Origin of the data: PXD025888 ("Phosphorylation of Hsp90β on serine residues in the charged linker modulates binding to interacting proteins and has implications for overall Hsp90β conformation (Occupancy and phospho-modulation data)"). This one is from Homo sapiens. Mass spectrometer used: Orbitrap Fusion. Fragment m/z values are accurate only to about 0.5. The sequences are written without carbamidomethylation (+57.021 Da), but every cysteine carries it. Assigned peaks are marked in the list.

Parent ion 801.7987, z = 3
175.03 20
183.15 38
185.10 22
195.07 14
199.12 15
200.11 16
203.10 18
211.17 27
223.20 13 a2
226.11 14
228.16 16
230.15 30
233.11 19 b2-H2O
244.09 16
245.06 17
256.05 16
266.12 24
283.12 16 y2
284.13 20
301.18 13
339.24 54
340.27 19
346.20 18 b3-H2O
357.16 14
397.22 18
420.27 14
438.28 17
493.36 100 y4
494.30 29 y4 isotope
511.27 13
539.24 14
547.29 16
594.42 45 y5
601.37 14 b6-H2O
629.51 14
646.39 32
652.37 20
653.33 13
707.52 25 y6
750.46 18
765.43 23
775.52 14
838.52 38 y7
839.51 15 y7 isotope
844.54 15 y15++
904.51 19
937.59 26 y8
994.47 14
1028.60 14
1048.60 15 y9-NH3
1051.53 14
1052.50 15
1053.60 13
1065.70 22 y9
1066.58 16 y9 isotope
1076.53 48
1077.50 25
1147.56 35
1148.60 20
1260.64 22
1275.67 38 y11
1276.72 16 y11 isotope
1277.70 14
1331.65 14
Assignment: YSLPASPSVILPIQVMLTPLQK[Label:13C(6)15N(2)] (confidence 99%)
Modifications: a heavy SILAC label on K22; Explained intensity: 34%; Bonds covered: 9 of 21; Protein's organism: Homo sapiens; Residues whose order the peaks leave open: Y1-P7, S8-L11, P12-I13, P19-L20, Q21-K22